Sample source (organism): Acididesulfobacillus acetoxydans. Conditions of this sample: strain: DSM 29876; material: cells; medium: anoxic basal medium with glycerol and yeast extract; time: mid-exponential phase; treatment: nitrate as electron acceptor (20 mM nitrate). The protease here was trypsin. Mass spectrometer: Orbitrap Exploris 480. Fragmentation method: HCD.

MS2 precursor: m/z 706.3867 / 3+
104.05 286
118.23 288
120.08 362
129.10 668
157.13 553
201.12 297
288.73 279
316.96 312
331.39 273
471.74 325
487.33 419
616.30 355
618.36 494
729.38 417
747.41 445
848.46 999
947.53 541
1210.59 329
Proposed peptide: NASETLIAAADLVTEMVQIK
Confidence in the match: high
PTMs: none | Elemental formula: C91H157N23O32S | Precursor error: +14.0 ppm | Explained intensity: 64% | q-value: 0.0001 | Protein match: Cob(I)alamin adenosyltransferase (DEACI_1896, A0A8S0WFP7) | Measured neutral mass: 2116.138 Da | Stretches of unproven order: N1-L6, A8-L12, V17-K20
Assigned peaks:
104.05 286 immonium M
118.23 288 unassigned
120.08 362 unassigned
129.10 668 y(1)-H2O
157.13 553 unassigned
201.12 297 internal VT
288.73 279 unassigned
316.96 312 unassigned
331.39 273 unassigned
471.74 325 unassigned
487.33 419 y(4)
616.30 355 b(6)
618.36 494 y(5)
729.38 417 b(7)
747.41 445 y(6)
848.46 999 y(7)
947.53 541 y(8)
1210.59 329 unassigned